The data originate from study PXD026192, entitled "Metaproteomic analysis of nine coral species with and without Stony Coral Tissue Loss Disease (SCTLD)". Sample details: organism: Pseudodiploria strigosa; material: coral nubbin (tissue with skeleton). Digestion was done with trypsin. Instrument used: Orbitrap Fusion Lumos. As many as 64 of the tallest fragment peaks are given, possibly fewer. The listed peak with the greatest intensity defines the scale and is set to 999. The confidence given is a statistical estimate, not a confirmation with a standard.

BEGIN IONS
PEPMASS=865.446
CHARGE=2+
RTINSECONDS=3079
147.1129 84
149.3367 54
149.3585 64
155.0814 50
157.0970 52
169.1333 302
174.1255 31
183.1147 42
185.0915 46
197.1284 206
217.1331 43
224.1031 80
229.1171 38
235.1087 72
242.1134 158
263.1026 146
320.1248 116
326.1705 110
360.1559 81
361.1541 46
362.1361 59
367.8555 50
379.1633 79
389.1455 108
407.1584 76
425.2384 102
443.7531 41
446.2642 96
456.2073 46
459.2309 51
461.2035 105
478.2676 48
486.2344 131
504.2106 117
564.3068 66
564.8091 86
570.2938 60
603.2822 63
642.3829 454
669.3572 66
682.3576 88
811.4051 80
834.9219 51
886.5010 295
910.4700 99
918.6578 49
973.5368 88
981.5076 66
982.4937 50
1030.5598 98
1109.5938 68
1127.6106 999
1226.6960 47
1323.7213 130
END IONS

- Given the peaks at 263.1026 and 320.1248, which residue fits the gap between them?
  Difference 57.0222, in line with glycine (G) (residue mass 57.0215).

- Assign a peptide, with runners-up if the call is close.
  FDGSPVPGSPFPVEVAK, 99%

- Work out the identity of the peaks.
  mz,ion
147.1129,y1
446.2642,y4
642.3829,y6
886.5010,y8
443.7531,y8++
973.5368,y9
1030.5598,y10
1127.6106,y11
564.3068,y11++
1226.6960,y12
1323.7213,y13
263.1026,b2
320.1248,b3
407.1584,b4
504.2106,b5
603.2822,b6
478.2676,y9-H2O++
1109.5938,y11-H2O
389.1455,b4-H2O
235.1087,a2
379.1633,a4
155.0814,internal-PG
157.0970,internal-SP-CO
169.1333,internal-PV-CO
185.0915,internal-SP
197.1284,internal-PV
224.1031,internal-GSP-H2O
229.1171,internal-VE
242.1134,internal-GSP
326.1705,internal-PVE
425.2384,internal-PVEV
486.2344,internal-PGSPF
570.2938,internal-PFPVE
669.3572,internal-PFPVEV
564.8091,y11++ M+1

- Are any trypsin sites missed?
  Zero.

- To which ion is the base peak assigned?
  The peak at m/z 1127.6106 comes from y11, that is, the last 11 residues (PGSPFPVEVAK), charge 1+.

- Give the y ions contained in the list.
  y1, y4, y6, y8, y9, y10, y11, y12 and y13.